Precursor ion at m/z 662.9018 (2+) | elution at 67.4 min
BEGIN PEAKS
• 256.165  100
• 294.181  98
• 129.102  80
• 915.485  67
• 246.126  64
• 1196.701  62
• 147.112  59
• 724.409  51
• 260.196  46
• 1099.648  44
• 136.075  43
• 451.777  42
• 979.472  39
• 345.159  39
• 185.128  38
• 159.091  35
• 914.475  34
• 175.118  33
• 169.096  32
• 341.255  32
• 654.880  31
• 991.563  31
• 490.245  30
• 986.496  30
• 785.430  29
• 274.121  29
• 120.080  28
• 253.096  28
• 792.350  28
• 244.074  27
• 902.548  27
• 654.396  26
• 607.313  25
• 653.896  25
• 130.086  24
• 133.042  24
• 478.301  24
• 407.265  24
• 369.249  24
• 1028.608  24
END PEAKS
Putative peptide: KPALELLHYLK
Estimated probability: 0.99
Elemental formula: C64H105N15O15; Calculated mass: 1323.7915 Da; Mass error: -1.8 ppm; Bond coverage: 6 of 10; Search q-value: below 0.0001; Protein match: Small ribosomal subunit protein mS29 (DAP3, P51398); Location: 103-113; Organism: Homo sapiens; Precursor neutral mass: 1323.789 Da
Assigned peaks: y1 = 147.112, y2 = 260.196, y8 = 1028.608, y9 = 1099.648, y10 = 1196.701, b8 = 902.548, b8++ = 451.777, y1-H2O = 129.102, y1-NH3 = 130.086, p-H2O++ = 653.896, p-NH3++ = 654.396, Imm-Y = 136.075

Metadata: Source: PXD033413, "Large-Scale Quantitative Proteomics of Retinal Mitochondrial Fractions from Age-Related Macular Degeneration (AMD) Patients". The specimen is from Homo sapiens. The sample: material: retinal pigment epithelium, organelle-enriched fraction; clinical group: early AMD (Minnesota Grading System stage 2). The enzyme used for digestion was trypsin. The mass spectrometer used for acquisition was Orbitrap Fusion Lumos.